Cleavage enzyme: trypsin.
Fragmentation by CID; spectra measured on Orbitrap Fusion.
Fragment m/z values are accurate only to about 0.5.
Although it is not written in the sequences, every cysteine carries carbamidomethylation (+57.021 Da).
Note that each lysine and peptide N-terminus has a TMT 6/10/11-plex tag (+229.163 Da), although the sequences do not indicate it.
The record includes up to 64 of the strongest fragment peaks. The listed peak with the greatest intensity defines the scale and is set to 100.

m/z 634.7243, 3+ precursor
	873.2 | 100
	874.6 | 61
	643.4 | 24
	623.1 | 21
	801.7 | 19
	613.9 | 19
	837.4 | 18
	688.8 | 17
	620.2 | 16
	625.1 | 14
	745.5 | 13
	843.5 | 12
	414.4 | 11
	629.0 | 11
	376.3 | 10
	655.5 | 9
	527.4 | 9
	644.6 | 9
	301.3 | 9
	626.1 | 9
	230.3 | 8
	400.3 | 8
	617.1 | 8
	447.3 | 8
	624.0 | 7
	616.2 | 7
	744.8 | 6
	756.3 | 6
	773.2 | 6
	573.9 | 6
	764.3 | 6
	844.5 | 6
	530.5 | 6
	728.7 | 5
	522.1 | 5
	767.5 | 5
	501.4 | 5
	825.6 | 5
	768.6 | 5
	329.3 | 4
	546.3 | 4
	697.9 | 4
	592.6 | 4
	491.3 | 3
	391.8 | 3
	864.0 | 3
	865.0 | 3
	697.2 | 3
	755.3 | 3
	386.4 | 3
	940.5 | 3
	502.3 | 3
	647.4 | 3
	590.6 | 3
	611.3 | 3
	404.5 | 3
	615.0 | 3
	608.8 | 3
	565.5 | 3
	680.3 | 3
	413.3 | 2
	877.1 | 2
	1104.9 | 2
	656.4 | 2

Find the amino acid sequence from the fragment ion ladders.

The precursor at m/z 634.7243, charge 3+, has a neutral mass of 1901.151 Da.

y series, C-terminal end first, starting from the mass of water plus a proton (19.018):
y1 376.3: +357.3 = K(+229.16)
y2 447.3: +71.0 = A
y3 546.3: +99.0 = V
y4 643.4: +97.1 = P
Step from the final y ion to the whole peptide (MH+): 1258.8 = unidentified residues

From the N-terminus, the b series, with one proton (1.007) as its origin:
b1 301.3: +300.3 = A with the terminal +229.16
b2 414.4: +113.1 = L/I
b3 527.4: +113.0 = L/I
b4 655.5: +128.1 = Q
b6 843.5: +188.0 = perhaps G + M, or S + T (order unknown)
b7 940.5: +97.0 = P

Between the cleavages of b 940.5 and y 643.4, by the precursor mass: 319.3 = perhaps R + Y (order unknown)

What the steps support is ALLQ[188.0 Da]P[319.3 Da]PVAK; they leave the rest open. Leu and Ile weigh the same, so both are written L.

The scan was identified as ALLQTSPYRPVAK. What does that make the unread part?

TS accounts for the 188.0 gap (calc. 188.080).
YR accounts for the 319.3 gap (calc. 319.164).
Calculated mass 1901.150 Da; observed 1901.151 Da.

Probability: 0.99
Peak assignments:
301.3 → b1
376.3 → y1
400.3 → y5++
414.4 → b2
447.3 → y2
527.4 → b3
530.5 → y7++
546.3 → y3
573.9 → y8++
629.0 → p-H2O+++
643.4 → y4
644.6 → y4 isotope
655.5 → b4
656.4 → b4 isotope
688.8 → y10++
801.7 → y12++
825.6 → b6-H2O
843.5 → b6
844.5 → b6 isotope
940.5 → b7